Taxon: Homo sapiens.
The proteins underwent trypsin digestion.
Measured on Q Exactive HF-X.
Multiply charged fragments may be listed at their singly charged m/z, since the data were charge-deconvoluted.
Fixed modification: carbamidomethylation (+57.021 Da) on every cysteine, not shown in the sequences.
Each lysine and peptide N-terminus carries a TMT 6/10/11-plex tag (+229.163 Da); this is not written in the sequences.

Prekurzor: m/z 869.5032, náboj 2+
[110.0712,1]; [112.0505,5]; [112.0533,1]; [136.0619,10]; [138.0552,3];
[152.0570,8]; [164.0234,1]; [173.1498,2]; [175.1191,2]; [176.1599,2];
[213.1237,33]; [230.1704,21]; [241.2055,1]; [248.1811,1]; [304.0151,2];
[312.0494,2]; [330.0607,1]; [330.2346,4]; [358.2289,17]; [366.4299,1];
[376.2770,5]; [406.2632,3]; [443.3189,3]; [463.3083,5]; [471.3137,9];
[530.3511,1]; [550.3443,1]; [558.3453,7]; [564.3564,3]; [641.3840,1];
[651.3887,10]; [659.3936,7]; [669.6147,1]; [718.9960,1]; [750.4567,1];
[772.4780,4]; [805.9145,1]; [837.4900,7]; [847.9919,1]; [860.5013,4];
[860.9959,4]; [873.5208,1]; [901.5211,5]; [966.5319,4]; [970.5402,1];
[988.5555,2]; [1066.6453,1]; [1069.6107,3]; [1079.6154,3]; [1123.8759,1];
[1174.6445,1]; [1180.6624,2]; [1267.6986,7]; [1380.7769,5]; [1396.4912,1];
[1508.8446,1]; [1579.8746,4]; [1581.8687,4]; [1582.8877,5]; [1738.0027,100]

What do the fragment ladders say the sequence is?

The 2+ precursor ion, m/z 869.5032, has neutral mass 1736.992 Da.

The y series is read from the C-terminus and starts from water plus a proton (19.018):
y1 376.2770: +357.2592 = K(+229.16)
y2 463.3083: +87.0313 = S
y3 564.3564: +101.0481 = T
y4 651.3887: +87.0323 = S
y5 750.4567: +99.0680 = V
y6 837.4900: +87.0333 = S
y7 966.5319: +129.0419 = E
y8 1079.6154: +113.0835 = L/I
y9 1180.6624: +101.0470 = T
y10 1267.6986: +87.0362 = S
y11 1380.7769: +113.0783 = L/I
Delta mass, final y ion to intact peptide (MH+): 357.22 = Q with the terminal +229.16

The b-ion series, read from the N-terminus, with a start of 1.007 (one proton):
b1 358.2289: +357.2216 = Q with the terminal +229.16
b2 471.3137: +113.0848 = L/I
b3 558.3453: +87.0316 = S
b4 659.3936: +101.0483 = T
b5 772.4780: +113.0844 = L/I
b6 901.5211: +129.0431 = E
b7 988.5555: +87.0344 = S
b ion 1174.6445: +186.0890 = a gap (could be W, or S + V, in either order)
Remaining mass between the last b ion and MH+ - H2O: 545.34 = an open gap

Matched to QISTLESVSTSK, 1736.993 Da calc. The steps do not tell L from I, so the letters chosen there are not shown by the ladders.

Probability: 99%
Peak labels: 1738.0027 (prec), 230.1704 (whole tag), 358.2289 (b1), 651.3887 (y4), 471.3137 (b2), 837.4900 (y6), 558.3453 (b3), 1267.6986 (y10), 659.3936 (b4), 901.5211 (b6), 376.2770 (y1), 463.3083 (y2), 1380.7769 (y11), 860.9959 (prec-NH3++), 330.2346 (a1), 772.4780 (b5), 860.5013 (prec-H2O++), 966.5319 (y7), 1079.6154 (y8), 443.3189 (a2), 1069.6107 (b8-H2O), 564.3564 (y3), 1180.6624 (y9), 988.5555 (b7), 750.4567 (y5), 1174.6445 (b9), 970.5402 (b7-H2O), 530.3511 (a3), 873.5208 (a6), 641.3840 (b4-H2O)